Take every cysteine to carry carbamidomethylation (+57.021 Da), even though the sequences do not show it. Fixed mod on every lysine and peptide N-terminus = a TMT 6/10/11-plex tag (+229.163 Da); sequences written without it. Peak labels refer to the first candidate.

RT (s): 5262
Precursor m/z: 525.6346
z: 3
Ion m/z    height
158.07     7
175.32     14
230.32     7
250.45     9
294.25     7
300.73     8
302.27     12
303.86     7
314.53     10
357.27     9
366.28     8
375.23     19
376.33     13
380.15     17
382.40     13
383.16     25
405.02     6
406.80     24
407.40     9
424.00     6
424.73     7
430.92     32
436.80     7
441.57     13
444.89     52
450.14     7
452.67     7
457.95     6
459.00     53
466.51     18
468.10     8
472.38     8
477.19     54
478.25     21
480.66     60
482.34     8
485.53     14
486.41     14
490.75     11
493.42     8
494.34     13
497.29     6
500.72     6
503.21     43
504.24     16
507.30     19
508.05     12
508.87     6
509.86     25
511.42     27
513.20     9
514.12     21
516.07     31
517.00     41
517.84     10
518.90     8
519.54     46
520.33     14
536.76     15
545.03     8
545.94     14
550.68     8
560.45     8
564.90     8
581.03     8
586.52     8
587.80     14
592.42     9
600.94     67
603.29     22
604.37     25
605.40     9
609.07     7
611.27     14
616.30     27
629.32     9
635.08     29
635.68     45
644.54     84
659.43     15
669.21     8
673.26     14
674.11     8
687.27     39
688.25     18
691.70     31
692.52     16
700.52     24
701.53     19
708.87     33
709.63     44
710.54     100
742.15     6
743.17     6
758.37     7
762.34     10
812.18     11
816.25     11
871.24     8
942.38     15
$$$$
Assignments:
y3+	375.23
y4+	503.21
y5+	616.30
y6+	687.27
y7+	816.25
b4++	380.15
b5++	444.89
b6++	480.66
b7++	536.76
b8++	600.94
b9++	644.54
y1-NH3+	158.07
b3-NH3+	611.27
prec-H2O+++	519.54
y4+ 13C	504.24
y6+ 13C	688.25
First choice: LREMEALQSLR, probability 0.99
Modified residues: only the fixed ones
Intensity explained: 29%
Cleavages seen: 6 of 10
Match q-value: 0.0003
Species: Homo sapiens

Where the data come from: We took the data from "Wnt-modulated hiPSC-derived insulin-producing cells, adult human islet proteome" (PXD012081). Organism of origin: Homo sapiens. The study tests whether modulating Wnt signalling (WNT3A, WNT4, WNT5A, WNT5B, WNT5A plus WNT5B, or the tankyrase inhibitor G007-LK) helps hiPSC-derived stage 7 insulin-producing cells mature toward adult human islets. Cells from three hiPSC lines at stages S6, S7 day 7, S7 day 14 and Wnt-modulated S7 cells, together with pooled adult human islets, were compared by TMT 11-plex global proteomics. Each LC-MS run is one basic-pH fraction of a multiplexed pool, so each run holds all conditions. Sample conditions: run type: fraction series; material: hiPSC-derived pancreatic endocrine cells and adult pancreatic islets (mixed in TMT pool); extract: basic pH reversed-phase peptide fraction. Proteolytic enzyme: trypsin. The peptide ions were fragmented by CID; the mass spectrometer was Orbitrap Fusion. Fragments were measured at unit resolution, so match them within 0.5 m/z.